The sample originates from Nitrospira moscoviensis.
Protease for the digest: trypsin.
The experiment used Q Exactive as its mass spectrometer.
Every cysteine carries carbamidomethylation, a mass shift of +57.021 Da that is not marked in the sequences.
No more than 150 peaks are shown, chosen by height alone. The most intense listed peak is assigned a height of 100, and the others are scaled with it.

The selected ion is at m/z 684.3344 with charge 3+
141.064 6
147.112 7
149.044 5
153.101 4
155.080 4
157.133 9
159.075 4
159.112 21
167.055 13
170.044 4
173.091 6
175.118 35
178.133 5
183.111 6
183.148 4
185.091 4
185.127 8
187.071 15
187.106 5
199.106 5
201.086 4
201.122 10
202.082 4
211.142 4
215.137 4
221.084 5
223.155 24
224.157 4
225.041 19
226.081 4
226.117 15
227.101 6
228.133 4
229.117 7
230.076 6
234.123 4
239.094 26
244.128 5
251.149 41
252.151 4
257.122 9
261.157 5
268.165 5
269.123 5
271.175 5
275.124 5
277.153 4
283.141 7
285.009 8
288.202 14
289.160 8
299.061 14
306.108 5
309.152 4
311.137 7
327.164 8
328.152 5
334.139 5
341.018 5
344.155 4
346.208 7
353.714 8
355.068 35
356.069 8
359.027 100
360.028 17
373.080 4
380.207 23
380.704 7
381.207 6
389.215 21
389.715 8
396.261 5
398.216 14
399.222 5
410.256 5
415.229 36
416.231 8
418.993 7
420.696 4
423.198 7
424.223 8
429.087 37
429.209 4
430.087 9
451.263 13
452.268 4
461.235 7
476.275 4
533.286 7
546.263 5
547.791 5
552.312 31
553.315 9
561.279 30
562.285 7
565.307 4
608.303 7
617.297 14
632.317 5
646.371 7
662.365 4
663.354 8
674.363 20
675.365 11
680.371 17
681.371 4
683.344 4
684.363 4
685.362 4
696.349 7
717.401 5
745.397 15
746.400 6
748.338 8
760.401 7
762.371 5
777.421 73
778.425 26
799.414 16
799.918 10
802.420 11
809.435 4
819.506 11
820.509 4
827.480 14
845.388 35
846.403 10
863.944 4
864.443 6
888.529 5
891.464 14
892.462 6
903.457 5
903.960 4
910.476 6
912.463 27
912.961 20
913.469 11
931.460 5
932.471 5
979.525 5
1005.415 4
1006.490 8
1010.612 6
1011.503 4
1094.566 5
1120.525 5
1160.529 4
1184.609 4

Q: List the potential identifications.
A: HLFYLAGENDNPQTYLR - secure, 99%

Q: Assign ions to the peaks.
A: 175.118 = y1, 288.202 = y2, 451.263 = y3, 552.312 = y4, 680.371 = y5, 777.421 = y6, 389.215 = y6++, 891.464 = y7, 1006.490 = y8, 1120.525 = y9, 251.149 = b2, 398.216 = b3, 561.279 = b4, 674.363 = b5, 745.397 = b6, 802.420 = b7, 931.460 = b8, 1160.529 = b10, 271.175 = y2-NH3, 662.365 = y5-H2O, 760.401 = y6-NH3, 380.704 = y6-NH3++, 380.207 = b3-H2O, 223.155 = a2, 533.286 = a4, 646.371 = a5, 717.401 = a6, 309.152 = int PQT-H2O, 327.164 = int PQT, 424.223 = int LFY, 224.157 = a2 iso1, 252.151 = b2 iso1, 381.207 = y6-NH3++ iso1, 389.715 = y6++ iso1, 399.222 = b3 iso1, 452.268 = y3 iso1, 553.315 = y4 iso1, 562.285 = b4 iso1, 675.365 = b5 iso1, 681.371 = y5 iso1, 746.400 = b6 iso1, 778.425 = y6 iso1, 892.462 = y7 iso1, 932.471 = b8 iso1
Likely co-fragmented peptide: IDPELRLPLCPMAQENR (3+, m/z 684.68): 229.117 = b2, 289.160 = y2, 546.263 = y4, 617.297 = y5, 748.338 = y6, 845.388 = y7, 1005.415 = y8